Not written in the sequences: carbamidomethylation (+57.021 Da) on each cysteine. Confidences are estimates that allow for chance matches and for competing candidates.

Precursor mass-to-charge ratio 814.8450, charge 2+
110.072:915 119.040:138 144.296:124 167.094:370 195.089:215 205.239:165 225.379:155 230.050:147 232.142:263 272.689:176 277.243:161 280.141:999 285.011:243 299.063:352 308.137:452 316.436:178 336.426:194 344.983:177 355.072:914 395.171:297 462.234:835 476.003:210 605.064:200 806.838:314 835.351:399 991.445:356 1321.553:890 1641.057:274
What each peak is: [(232.142, "y2 +GR"), (462.234, "y4 +TE"), (835.351, "y7 +EED"), (991.445, "y9 +GV"), (1321.553, "y12 +SEN"), (308.137, "b3 +(+42.01)-AGH"), (395.171, "b4 +S"), (280.141, "a3"), (167.094, "internal GH-CO"), (195.089, "internal GH"), (110.072, "H immonium")]
Potential peptides:
1) (+42.01)-AGHSENGVEEDTEGR (confidence 0.90)
Modifications: acetylation on the N-terminus | Elemental formula: C63H97N21O30 | Calculated mass: 1627.6710 Da | Matched intensity: 59% | From protein: Opioid growth factor receptor (OGFR, Q9NZT2) | Location: 493-507 | Species: Homo sapiens | Precursor neutral mass: 1627.675 Da | Residues whose order the peaks leave open: A1-H3, E5-N6, G7-V8, E9-D11, T12-E13, G14-R15

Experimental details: The sample was prepared from Homo sapiens. Cleaved with trypsin. Fragmentation was done with HCD.